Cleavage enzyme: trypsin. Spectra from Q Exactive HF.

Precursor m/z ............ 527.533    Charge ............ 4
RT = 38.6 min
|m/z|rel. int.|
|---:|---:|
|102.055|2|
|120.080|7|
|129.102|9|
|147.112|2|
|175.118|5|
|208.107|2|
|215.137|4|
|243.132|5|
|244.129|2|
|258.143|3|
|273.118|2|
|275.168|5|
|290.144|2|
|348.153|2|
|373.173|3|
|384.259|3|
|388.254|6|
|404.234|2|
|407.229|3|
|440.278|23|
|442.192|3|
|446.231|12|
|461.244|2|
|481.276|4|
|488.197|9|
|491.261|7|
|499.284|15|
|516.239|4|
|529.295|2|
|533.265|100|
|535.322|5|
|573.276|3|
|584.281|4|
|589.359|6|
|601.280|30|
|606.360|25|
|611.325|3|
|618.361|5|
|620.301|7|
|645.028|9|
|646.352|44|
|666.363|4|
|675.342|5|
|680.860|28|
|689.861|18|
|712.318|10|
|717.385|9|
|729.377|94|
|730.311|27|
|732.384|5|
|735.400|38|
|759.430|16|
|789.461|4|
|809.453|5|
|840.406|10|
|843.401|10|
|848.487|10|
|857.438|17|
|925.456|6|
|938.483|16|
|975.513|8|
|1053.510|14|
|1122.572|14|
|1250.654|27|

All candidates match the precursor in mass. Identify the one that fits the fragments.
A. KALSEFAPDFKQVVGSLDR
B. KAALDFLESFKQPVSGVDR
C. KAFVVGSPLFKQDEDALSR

KAALDFLESFKQPVSGVDR, choice B. For the b and y ions, the match counts are 5 for A, 14 for B and 1 for C.

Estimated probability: 99%
Fragment matches:
ion	m/z
immonium E	102.06
immonium F	120.08
y1	175.12
internal-LE-CO	215.14
internal-LE	243.13
internal-VSG	244.13
y2-NH3	273.12
y2	290.14
b4	384.26
y4	446.23
b5-H2O	481.28
internal-SFKQ	491.26
b5	499.28
y5-NH3	516.24
y5	533.27
b6	646.35
b12-H2O++	680.86
b12++	689.86
y7	729.38
b7	759.43
y8-NH3	840.41
y8	857.44
b9	975.51
b10	1122.57
b11	1250.65